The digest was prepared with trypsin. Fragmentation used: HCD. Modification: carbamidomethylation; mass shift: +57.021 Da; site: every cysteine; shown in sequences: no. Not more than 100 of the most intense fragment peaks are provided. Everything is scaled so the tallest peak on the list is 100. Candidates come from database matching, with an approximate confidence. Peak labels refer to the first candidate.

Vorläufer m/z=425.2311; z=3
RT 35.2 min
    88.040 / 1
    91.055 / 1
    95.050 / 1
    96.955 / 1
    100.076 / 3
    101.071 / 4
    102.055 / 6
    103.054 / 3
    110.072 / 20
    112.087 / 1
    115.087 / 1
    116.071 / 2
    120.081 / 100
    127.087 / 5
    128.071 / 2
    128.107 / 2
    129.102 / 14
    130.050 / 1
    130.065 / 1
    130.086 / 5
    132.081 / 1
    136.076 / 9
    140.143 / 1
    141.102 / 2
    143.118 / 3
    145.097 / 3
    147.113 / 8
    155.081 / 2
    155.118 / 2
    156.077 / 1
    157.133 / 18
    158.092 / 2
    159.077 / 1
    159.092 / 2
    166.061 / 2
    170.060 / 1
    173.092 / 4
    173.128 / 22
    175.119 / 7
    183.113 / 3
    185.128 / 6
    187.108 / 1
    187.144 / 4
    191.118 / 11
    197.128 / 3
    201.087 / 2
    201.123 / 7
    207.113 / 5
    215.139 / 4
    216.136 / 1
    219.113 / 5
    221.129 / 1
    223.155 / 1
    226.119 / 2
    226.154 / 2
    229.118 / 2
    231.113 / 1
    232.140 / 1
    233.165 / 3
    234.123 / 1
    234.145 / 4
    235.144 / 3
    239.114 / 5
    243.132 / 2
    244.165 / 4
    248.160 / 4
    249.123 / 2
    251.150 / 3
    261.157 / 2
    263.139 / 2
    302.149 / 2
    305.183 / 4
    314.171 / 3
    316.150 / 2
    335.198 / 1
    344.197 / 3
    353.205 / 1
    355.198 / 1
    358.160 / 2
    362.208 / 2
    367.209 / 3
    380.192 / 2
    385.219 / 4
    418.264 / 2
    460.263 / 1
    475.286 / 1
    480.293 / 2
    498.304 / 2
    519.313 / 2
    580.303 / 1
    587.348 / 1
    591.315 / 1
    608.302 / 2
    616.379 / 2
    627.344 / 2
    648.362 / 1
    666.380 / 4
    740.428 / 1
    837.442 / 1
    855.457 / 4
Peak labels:
* 147.113 = y1 +K
* 248.160 = y2 +T
* 385.219 = y3 +H
* 498.304 = y4 +L
* 627.344 = y5 +E
* 740.428 = y6 +L
* 855.457 = y7 +D
* 219.113 = b2 +FA
* 129.102 = y1-18
* 130.086 = y1-17
* 116.071 = y2-17(2+)
* 367.209 = y3-18
* 480.293 = y4-18
* 362.208 = y6-17(2+)
* 837.442 = y7-18
* 302.149 = b3-18
* 191.118 = a2
* 145.097 = internal-AT-28
* 155.081 = internal-AT-18
* 173.092 = internal-AT
* 173.128 = internal-TV-28
* 183.113 = internal-TV-18
* 201.123 = internal-TV
* 215.139 = internal-LE-28
* 223.155 = internal-LH-28
* 229.118 = internal-DL
* 239.114 = internal-HT
* 243.132 = internal-LE
* 251.150 = internal-LH
* 316.150 = internal-TVD
* 358.160 = internal-DLE
* 380.192 = internal-ELH
* 88.040 = immonium D
* 102.055 = immonium E
* 110.072 = immonium H
* 120.081 = immonium F
Potential peptides:
  FATVDLELHTK | very strong, 99%
Molecular formula: C58H92N14O18; Theoretical neutral mass: 1272.6714 Da; Matched intensity: 62%; Bonds covered: 8 of 10; Measured neutral mass: 1272.671 Da; Order taken from the database: F1-A2, T3-V4